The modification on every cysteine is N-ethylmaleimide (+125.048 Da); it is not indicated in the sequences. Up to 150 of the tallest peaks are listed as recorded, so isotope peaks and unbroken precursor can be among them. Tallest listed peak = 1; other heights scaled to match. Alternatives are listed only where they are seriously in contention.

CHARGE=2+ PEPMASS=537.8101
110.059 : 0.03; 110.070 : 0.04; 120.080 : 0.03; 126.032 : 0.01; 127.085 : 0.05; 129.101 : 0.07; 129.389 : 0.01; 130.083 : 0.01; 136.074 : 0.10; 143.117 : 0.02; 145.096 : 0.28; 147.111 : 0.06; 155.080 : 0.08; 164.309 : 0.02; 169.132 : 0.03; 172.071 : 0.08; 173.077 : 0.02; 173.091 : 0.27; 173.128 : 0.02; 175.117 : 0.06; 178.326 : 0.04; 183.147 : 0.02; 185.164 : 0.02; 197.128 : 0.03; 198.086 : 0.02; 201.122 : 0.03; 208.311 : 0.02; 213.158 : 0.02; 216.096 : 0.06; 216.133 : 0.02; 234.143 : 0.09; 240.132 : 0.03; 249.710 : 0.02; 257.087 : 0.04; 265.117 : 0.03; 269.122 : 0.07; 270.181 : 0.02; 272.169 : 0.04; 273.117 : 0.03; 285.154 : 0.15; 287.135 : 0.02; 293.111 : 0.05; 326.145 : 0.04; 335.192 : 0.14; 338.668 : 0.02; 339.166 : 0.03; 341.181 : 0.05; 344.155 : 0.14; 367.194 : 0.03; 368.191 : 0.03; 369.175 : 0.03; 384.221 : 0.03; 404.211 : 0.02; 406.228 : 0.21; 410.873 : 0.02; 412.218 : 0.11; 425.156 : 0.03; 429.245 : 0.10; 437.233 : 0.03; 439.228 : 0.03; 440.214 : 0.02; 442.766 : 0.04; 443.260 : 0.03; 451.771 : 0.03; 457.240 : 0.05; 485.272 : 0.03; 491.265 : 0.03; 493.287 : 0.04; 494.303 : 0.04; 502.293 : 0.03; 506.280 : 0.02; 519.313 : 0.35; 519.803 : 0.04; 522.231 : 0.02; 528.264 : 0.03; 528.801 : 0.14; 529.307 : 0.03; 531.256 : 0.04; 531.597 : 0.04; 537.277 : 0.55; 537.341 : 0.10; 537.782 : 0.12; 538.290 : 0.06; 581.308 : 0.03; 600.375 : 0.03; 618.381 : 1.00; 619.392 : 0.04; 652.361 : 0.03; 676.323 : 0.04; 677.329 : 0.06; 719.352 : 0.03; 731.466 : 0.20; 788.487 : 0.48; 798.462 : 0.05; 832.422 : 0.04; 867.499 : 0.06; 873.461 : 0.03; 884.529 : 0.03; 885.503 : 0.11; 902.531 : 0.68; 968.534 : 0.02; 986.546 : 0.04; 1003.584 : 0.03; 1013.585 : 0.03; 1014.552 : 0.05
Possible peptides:
  ATNGIVLATSK (very high)
PTMs: none
Molecular formula: C46H83N13O16
Monoisotopic mass: 1073.6081 Da
Precursor error: -2.3 ppm
Intensity explained: 66%
Cleavages seen: 10 of 10
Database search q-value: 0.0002
Labelled peaks:
129.101 y_1-18
145.096 a_2
147.111 y_1
155.080 b_2-18
172.071 internal NG
173.091 b_2
185.164 internal IV-28
198.086 internal TN-18
213.158 internal IV
216.096 internal TN
216.133 y_2-18
234.143 y_2
269.122 b_3-18
270.181 internal GIV
273.117 internal TNG
285.154 internal NGI
287.135 b_3
326.145 b_4-18
335.192 y_3
344.155 b_4
384.221 internal NGIV
406.228 y_4
429.245 a_5
439.228 b_5-18
440.214 b_5-17
442.766 y_9-18^2
443.260 y_9-17^2
451.771 y_9^2
457.240 b_5
493.287 y_10-18^2
502.293 y_10^2
519.313 y_5
528.801 p-18^2
529.307 p-18^2 isotope
600.375 y_6-18
618.381 y_6
652.361 b_7-17
731.466 y_7
788.487 y_8
884.529 y_9-18
885.503 y_9-17
902.531 y_9
986.546 y_10-17
1003.584 y_10

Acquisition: Species listed for the study: Yarrowia lipolytica and Rhodotorula toruloides. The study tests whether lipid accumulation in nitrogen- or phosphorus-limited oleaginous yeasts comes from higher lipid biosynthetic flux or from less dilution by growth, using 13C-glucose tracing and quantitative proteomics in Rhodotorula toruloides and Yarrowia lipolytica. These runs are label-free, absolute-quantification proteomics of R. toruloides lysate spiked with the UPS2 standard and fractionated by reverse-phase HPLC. Recorded for this sample: strain: IFO0880; material: cells; method: label-free data-dependent acquisition, Orbitrap Fusion Lumos. Enzyme: trypsin. These are HCD spectra.